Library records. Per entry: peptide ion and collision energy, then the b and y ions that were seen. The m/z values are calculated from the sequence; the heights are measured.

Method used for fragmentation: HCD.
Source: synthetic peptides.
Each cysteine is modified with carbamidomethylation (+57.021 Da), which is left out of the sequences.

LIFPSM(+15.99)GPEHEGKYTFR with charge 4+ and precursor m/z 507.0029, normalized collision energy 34
175.119 114 y1
227.175 395 b2
322.187 45 y2
357.700 14 y5^2
374.244 25 b3
386.211 66 y6^2
421.875 10 y10^3
423.235 146 y3
440.883 15 y11^3
450.732 60 y7^2
489.894 27 y12^3
518.905 79 y13^3
519.262 256 y8^2
551.256 999 y14^3
583.783 23 y9^2
586.298 256 y4
600.279 242 y15^3
632.309 193 y10^2
660.820 628 y11^2
714.393 60 y5
734.338 281 y12^2
771.415 407 y6
777.854 739 y13^2
826.380 259 y14^2
900.457 218 y7
1037.516 74 y8
1166.559 14 y9
1263.612 14 y10
1320.633 23 y11

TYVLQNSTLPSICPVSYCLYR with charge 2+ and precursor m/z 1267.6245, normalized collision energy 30
175.119 33 y1
265.118 180 b2
338.182 31 y2
364.187 236 b3
451.266 18 y3
477.271 72 b4
605.329 46 b5
611.297 63 y4
719.372 45 b6
757.860 26 y12^2
774.360 46 y5
806.404 35 b7
861.392 96 y6
907.452 26 b8
960.461 11 y7
1020.536 28 b9
1057.514 188 y8
1217.544 210 y9
1330.628 34 y10
1417.660 34 y11
1514.713 999 y12
1627.797 101 y13
1728.845 56 y14
1815.877 45 y15
1929.920 39 y16

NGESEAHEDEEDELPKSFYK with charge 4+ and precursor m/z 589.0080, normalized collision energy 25
147.113 89 y1
172.072 120 b2
301.114 123 b3
310.176 18 y2
385.216 86 y6^2
441.758 52 y7^2
506.279 131 y8^2
544.277 31 y4
563.793 43 y9^2
612.948 401 y15^3
628.314 75 y10^2
655.962 196 y16^3
684.973 999 y17^3
692.835 24 y11^2
727.987 232 y18^3
746.994 487 y19^3
769.424 176 y6
814.870 44 y13^2
883.399 39 y14^2

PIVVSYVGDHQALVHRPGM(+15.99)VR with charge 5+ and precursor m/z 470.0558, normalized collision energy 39
175.119 385 y1
211.144 999 b2
274.187 58 y2
288.152 24 y5^2
310.213 626 b3
366.203 26 y6^2
409.281 195 b4
434.732 112 y7^2
472.926 240 y12^3
484.266 180 y8^2
496.313 190 b5
530.276 167 y14^3
540.808 94 y9^2
563.298 86 y15^3
575.297 170 y5
576.327 350 y10^2
591.325 64 b16^3
640.356 329 y11^2
708.886 56 y12^2
794.910 62 y14^2
844.444 33 y15^2

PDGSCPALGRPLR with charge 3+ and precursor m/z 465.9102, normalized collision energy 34
175.119 132 y1
213.087 81 b2
270.108 21 b3
385.256 50 y3
440.280 143 y8^2
520.295 98 y9^2
563.811 67 y10^2
592.322 773 y11^2
598.378 23 y5
649.835 999 y12^2
879.552 38 y8

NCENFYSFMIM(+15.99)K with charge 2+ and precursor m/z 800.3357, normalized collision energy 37
147.113 289 y1
275.081 985 b2
294.148 999 y2
404.123 559 b3
407.232 567 y3
518.166 106 b4
538.273 333 y4
665.235 138 b5
685.341 121 y5
772.373 344 y6
935.437 176 y7
1082.505 43 y8

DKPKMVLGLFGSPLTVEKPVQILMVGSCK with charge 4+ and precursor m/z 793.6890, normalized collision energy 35
147.113 203 y1
157.097 127 b4^3
244.129 278 b2
307.143 433 y2
394.175 249 y3
435.249 85 b8^2
451.197 999 y4
469.277 75 b4
491.791 128 b9^2
495.283 49 b14^3
550.265 675 y5
593.836 52 b11^2
600.317 65 b5
601.335 36 y16^3
616.331 113 y11^2
633.686 126 y17^3
637.352 49 b12^2
680.378 191 y12^2
681.306 636 y6
699.386 147 b6
744.899 80 y13^2
793.455 39 b22^3
794.390 948 y7
812.470 156 b7
842.479 55 b16^2
844.957 427 y15^2
869.491 296 b8
901.499 181 y16^2
907.474 276 y8
944.525 67 y26^3
950.026 482 y17^2
982.575 457 b9
993.542 78 y18^2
1022.052 210 y19^2
1035.533 155 y9
1095.587 72 y20^2
1129.644 114 b10
1134.601 63 y10
1186.665 62 b11
1231.654 751 y11
1273.697 199 b12
1359.749 140 y12
1488.791 141 y13